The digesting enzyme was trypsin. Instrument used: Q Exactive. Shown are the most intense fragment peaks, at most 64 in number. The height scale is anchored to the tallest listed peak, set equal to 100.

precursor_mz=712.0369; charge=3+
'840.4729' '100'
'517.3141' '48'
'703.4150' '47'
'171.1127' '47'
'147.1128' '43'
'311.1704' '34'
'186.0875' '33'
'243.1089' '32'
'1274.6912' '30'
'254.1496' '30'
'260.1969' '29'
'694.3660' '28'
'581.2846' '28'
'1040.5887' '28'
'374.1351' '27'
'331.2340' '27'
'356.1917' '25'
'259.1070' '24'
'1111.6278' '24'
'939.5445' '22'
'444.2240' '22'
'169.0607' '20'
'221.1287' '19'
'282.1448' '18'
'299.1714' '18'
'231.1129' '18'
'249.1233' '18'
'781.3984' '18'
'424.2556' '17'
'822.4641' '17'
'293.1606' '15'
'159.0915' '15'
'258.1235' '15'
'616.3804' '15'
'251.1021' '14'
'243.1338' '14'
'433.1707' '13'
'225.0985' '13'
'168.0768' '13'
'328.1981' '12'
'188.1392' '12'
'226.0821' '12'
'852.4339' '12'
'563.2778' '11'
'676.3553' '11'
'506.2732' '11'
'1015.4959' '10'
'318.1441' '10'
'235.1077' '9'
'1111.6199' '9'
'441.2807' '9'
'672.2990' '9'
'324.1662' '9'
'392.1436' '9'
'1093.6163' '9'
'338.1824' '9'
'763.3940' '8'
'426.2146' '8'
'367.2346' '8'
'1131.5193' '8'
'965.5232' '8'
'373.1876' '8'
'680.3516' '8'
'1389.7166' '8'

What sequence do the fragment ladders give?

A neutral mass of 2133.089 Da follows from the precursor at m/z 712.0369 with charge 3+.

In the y series, reading runs from the C-terminus and begins at water plus a proton (19.018):
y1 147.1128: +128.0950 = K
y2 260.1969: +113.0841 = L/I
y3 331.2340: +71.0371 = A
y4 517.3141: +186.0801 = W
y5 616.3804: +99.0663 = V
y6 703.4150: +87.0346 = S
y7 840.4729: +137.0579 = H
y8 939.5445: +99.0716 = V
y9 1040.5887: +101.0442 = T
y10 1111.6278: +71.0391 = A
y11 1274.6912: +163.0634 = Y
y12 1389.7166: +115.0254 = D
Interval from the last y ion to the full peptide (MH+): 744.38 = an unresolved gap

b series read N-terminus first; origin at a proton (1.007):
b2 171.1127: +170.1054 = possibly A + V, or G + L/I (order not shown)
b3 299.1714: +128.0587 = Q
b4 356.1917: +57.0203 = G

The complement of y 1389.7166 lies 389.20 from b 356.1917: an unresolved gap

Partial sequence: <gap 170.1054>QG<gap 389.20>DYATVHSVWALK. L is written for L/I.

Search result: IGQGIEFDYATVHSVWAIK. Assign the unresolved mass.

170.1054 = IG (calculated 170.106)
389.20 = IEF (calculated 389.195)
Peptide mass: 2133.089 Da (calculated).

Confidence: confident, 99%
Fragment ions:
- y1, 147.11
- imm. W, 159.09
- b2, 171.11
- int GQ, 186.09
- int HS, 225.10
- int YA, 235.11
- int GQG, 243.11
- int IE, 243.13
- int WA, 258.12
- y2, 260.20
- b3-17, 282.14
- b3, 299.17
- int VHS, 324.17
- a4, 328.20
- y3, 331.23
- b4-18, 338.18
- b4, 356.19
- int SVW, 373.19
- int EFD-18, 374.14
- int EFD, 392.14
- int SVWA, 444.22
- y4, 517.31
- y5, 616.38
- y6, 703.42
- y7-18, 822.46
- y7, 840.47
- y8, 939.54
- y9, 1040.59
- y10-18, 1093.62
- y10, 1111.63
- y11, 1274.69
- y12, 1389.72